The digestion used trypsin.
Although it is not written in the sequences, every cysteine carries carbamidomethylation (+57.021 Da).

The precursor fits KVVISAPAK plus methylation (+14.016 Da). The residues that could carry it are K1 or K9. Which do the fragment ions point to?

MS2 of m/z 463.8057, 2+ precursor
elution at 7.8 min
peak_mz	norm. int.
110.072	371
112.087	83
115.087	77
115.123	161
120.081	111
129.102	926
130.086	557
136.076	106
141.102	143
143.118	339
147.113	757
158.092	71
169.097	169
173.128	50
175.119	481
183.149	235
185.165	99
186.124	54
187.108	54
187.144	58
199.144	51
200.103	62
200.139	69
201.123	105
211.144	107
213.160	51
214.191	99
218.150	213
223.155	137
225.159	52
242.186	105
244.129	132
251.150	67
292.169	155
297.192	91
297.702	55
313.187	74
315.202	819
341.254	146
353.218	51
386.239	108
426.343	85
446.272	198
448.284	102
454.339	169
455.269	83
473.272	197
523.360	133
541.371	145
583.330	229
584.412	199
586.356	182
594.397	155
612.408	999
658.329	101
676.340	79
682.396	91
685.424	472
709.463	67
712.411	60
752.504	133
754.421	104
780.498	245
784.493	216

The site turns out to be K1: K[Methyl]VVISAPAK. The assignment to K1 agrees with y1 at 147.113, y3 at 315.202 and b6 at 612.408, while the assignment to K9 does not.

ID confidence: 90%
Fragment ions: {"115.12": "a1", "129.10": "y1-H2O", "130.09": "y1-NH3", "141.10": "int(AP-CO)", "147.11": "y1", "169.10": "int(AP)", "185.17": "int(VI-CO)", "199.14": "int(VV)", "200.14": "y2-H2O", "201.12": "y2-NH3", "213.16": "int(VI)", "214.19": "a2", "218.15": "y2", "225.16": "b2-NH3", "242.19": "b2", "297.19": "y3-H2O", "297.70": "b6-H2O++", "315.20": "y3", "341.25": "b3", "386.24": "y4", "426.34": "a4", "454.34": "b4", "473.27": "y5", "523.36": "b5-H2O", "541.37": "b5", "584.41": "a6", "586.36": "y6", "594.40": "b6-H2O", "612.41": "b6", "685.42": "y7", "709.46": "b7", "752.50": "a8", "780.50": "b8", "784.49": "y8"}